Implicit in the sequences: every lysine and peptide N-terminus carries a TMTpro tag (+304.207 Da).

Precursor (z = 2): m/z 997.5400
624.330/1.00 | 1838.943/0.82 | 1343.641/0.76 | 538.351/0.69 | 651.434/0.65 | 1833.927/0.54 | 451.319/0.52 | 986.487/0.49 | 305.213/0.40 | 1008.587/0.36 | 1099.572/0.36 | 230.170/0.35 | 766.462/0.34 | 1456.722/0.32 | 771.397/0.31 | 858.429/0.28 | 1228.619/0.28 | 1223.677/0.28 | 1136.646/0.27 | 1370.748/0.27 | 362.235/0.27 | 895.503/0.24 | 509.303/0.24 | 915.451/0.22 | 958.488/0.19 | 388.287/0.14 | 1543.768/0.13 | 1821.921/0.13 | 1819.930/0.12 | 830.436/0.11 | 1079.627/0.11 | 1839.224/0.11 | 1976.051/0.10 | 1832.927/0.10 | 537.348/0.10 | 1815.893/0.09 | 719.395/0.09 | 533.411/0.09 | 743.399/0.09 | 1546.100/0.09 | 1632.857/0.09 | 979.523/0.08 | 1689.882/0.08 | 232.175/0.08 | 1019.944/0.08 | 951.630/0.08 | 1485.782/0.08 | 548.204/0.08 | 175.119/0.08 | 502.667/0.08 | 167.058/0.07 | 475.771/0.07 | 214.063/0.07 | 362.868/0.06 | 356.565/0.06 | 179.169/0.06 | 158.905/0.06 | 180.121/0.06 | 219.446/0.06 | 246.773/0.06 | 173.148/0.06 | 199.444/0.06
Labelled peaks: 451.319 (y1 +K), 538.351 (y2 +S), 651.434 (y3 +I), 766.462 (y4 +D), 895.503 (y5 +E), 1008.587 (y6 +L), 1079.627 (y7 +A), 1136.646 (y8 +G), 1223.677 (y9 +S), 1370.748 (y10 +F), 1485.782 (y11 +D), 362.235 (b1 +G), 509.303 (b2 +F), 624.330 (b3 +D), 771.397 (b4 +F), 858.429 (b5 +S), 915.451 (b6 +G), 986.487 (b7 +A), 1099.572 (b8 +L), 1228.619 (b9 +E), 1343.641 (b10 +D), 1456.722 (b11 +I), 1543.768 (b12 +S), 743.399 (a4), 830.436 (a5), 958.488 (a7), 305.213 (tag ion)
ID: GFDFSGALEDISK, secure, 99%
Formula: C78[13C]14H142N16[15N]4O28
Calculated mass: 1993.0654 Da
Mass error: +0.0 ppm
Explained intensity: 68%
Cleavages seen: 12 of 12
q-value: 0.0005
Species: Mus musculus
Termini: one end was not made by the enzyme
Residues whose order the peaks leave open: none

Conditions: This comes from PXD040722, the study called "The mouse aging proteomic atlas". The sample derives from Mus musculus. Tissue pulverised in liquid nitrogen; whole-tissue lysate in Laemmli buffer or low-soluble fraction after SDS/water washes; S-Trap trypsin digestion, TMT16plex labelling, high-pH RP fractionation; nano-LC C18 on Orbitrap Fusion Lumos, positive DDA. Recorded for this sample: strain: C57BL/6J; genotype: wild type; mixed in run: ages 6, 15, 24 and 30 months. Proteolytic enzyme: trypsin. Instrument for these spectra: Orbitrap Fusion Lumos.